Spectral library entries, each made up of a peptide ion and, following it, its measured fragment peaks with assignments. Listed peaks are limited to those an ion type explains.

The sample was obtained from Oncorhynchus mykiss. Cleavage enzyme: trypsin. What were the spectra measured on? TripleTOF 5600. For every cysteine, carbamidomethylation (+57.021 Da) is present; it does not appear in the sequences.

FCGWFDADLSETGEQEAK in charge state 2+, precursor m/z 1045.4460
218.150 | 22 "y2"; 280.109 | 33 "a2"; 308.106 | 93 "b2"; 329.185 | 33 "y3-H2O"; 365.127 | 100 "b3"; 391.173 | 44 "internal-GWF"; 416.174 | 33 "internal-TGEQ"; 475.248 | 22 "y4";
891.402 | 55 "y8"; 978.428 | 72 "y9"; 1112.446 | 22 "b9"; 1259.566 | 11 "y12-H2O"; 1277.566 | 55 "y12"; 1392.613 | 89 "y13"
Estimated probability: 99%

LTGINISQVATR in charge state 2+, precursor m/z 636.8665
215.135 | 18 "b2"; 254.146 | 37 "b3-H2O"; 285.152 | 27 "internal-GIN"; 347.208 | 36 "y3"; 446.269 | 36 "y4"; 574.338 | 37 "y5"; 661.350 | 82 "y6"; 774.452 | 55 "y7";
888.480 | 100 "y8"; 1058.568 | 55 "y10"
Estimated probability: 99%

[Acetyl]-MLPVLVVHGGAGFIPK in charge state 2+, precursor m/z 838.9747
226.157 | 14 "y2-H2O"; 244.166 | 100 "y2"; 287.143 | 35 "b2"; 310.213 | 59 "internal-LPV"; 384.196 | 26 "b3"; 483.272 | 44 "b4"; 508.348 | 17 "internal-PVLVV"; 596.348 | 56 "b5";
689.411 | 12 "y7"; 746.409 | 17 "y8"; 883.471 | 41 "y9"; 982.548 | 35 "y10"; 1081.600 | 13 "y11"; 1116.627 | 9 "b11"; 1194.707 | 15 "y12"; 1320.704 | 26 "b13";
1390.807 | 23 "y14"; 1433.787 | 33 "b14"
Estimated probability: 90%

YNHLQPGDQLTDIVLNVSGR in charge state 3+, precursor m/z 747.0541
229.118 | 18 "internal-DI"; 232.140 | 6 "y2"; 319.176 | 32 "y3"; 379.208 | 14 "internal-HLQ"; 397.161 | 10 "b3-H2O"; 398.169 | 28 "internal-QPGD"; 415.174 | 18 "b3"; 418.237 | 14 "y4";
515.255 | 11 "y5-NH3"; 527.232 | 12 "b9++"; 528.265 | 16 "b4"; 532.283 | 64 "y5"; 583.784 | 14 "b10++"; 628.344 | 28 "y6-NH3"; 639.293 | 20 "b5-NH3"; 645.374 | 82 "y6";
656.313 | 94 "b5"; 744.437 | 100 "y7"; 792.422 | 20 "y15++"; 810.383 | 8 "b7"; 857.519 | 42 "y8"; 911.452 | 10 "b16++"; 925.415 | 32 "b8"; 972.539 | 39 "y9";
1053.461 | 36 "b9"; 1055.573 | 20 "y10-H2O"; 1073.585 | 50 "y10"; 1149.522 | 6 "b10-NH3"; 1166.544 | 10 "b10"; 1168.646 | 10 "y11-H2O"; 1186.679 | 12 "y11"; 1365.616 | 7 "b12-NH3";
1382.622 | 24 "b12"; 1468.768 | 2 "y14-H2O"; 1495.735 | 10 "b13"
Estimated probability: 99%